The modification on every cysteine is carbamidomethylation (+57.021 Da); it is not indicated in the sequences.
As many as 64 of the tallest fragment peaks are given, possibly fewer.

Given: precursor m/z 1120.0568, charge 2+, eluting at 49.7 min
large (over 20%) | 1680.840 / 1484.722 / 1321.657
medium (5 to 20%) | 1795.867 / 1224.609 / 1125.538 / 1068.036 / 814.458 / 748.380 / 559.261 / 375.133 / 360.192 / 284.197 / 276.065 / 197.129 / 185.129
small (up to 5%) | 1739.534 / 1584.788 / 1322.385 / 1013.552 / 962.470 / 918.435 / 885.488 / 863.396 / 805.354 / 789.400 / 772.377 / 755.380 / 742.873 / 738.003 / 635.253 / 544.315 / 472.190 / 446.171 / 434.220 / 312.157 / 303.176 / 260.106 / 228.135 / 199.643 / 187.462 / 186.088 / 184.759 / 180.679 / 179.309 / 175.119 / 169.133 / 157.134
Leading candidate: IAVCDPVYPVYVDTNVMAGR (0.90)
Modified residues: only the fixed ones
Share of listed intensity explained: 83%
Bond coverage: 14 of 19
Protein: LL-diaminopimelate aminotransferase (dapL, B0M8Z2)
Residues: 125-144
Taxon: Anaerostipes caccae
Peak identities: 175.119: y1, 303.176: y3, 434.220: y4, 748.380: y7, 863.396: y8, 962.470: y9, 1125.538: y10, 1224.609: y11, 1321.657: y12, 1484.722: y13, 742.873: y13++, 1680.840: y15, 1795.867: y16, 185.129: b2, 284.197: b3, 559.261: b5, 755.380: b7, 918.435: b8, 157.134: a2, 169.133: internal PV-CO, 197.129: internal PV, 260.106: internal VC, 276.065: internal CD, 312.157: internal DPV, 360.192: internal PVY, 375.133: internal VCD, 446.171: internal AVCD, 472.190: internal VCDP

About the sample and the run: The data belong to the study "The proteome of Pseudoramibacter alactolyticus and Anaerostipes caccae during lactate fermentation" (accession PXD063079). Organisms in this study: Anaerostipes caccae and Pseudoramibacter alactolyticus. Conditions of this sample: material: cells; time: mid-exponential phase. The protease used was trypsin. Precursors were fragmented using HCD; instrument: Q Exactive.